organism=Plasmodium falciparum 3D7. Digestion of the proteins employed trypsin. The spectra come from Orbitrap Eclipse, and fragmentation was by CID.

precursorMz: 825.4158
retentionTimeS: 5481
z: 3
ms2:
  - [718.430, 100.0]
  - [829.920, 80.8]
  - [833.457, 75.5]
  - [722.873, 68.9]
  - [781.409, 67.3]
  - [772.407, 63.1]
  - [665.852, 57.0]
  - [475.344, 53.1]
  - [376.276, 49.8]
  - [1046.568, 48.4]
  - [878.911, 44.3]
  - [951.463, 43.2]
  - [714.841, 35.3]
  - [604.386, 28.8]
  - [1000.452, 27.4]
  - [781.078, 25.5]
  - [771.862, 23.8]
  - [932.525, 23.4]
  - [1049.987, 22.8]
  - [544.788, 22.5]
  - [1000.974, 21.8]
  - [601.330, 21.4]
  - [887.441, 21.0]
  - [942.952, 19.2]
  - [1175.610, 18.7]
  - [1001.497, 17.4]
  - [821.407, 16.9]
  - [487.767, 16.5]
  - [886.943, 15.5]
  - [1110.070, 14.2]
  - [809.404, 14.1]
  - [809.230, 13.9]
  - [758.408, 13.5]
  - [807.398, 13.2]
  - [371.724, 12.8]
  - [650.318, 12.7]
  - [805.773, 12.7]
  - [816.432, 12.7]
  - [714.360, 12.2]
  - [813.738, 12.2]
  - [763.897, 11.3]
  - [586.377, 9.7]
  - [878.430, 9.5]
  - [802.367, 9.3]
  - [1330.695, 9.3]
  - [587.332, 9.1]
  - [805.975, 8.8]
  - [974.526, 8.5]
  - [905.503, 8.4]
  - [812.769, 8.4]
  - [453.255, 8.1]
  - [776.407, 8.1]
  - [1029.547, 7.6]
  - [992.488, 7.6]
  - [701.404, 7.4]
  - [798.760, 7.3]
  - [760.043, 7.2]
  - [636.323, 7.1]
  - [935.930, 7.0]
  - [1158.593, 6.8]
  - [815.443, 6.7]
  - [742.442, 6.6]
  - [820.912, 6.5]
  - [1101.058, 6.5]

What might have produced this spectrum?
(+229.16)-LRNEYS(+79.97)NLENVDNEVK(+229.16)
Confidence: firm

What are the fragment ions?
ion	m/z
y4	718.43
b12-H3PO4++	829.92
y5	833.46
b10-H3PO4++	722.87
b11-H3PO4++	772.41
b9-H3PO4++	665.85
y2	475.34
y1	376.28
y7	1046.57
b12++	878.91
b14-H3PO4++	951.46
b9++	714.84
y3	604.39
b14++	1000.45
b10++	771.86
y6	932.53
b15++	1049.99
b7-H3PO4++	544.79
b8-H3PO4++	601.33
b13-H3PO4++ isotope	887.44
y8	1175.61
b6-H3PO4++	487.77
b13-H3PO4++	886.94
b4++	371.72
b8++	650.32
y5-NH3	816.43
y3-H2O	586.38
b9-H3PO4	1330.70
b6-H3PO4	974.53
b5	905.50
b5++	453.26
y7-NH3	1029.55
y4-NH3	701.40
b13++	935.93
y8-NH3	1158.59
y5-H2O	815.44
b4	742.44

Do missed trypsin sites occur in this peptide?
1 missed, following R2.

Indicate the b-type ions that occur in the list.
b4, b5, b8, b9, b10, b12, b13, b14 and b15.

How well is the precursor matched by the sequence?
The calculated m/z is 825.4158, so the error is 0.0 ppm.

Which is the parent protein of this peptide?
Uncharacterized protein (PF3D7_1313800, C0H5B3), residues 1800 to 1815.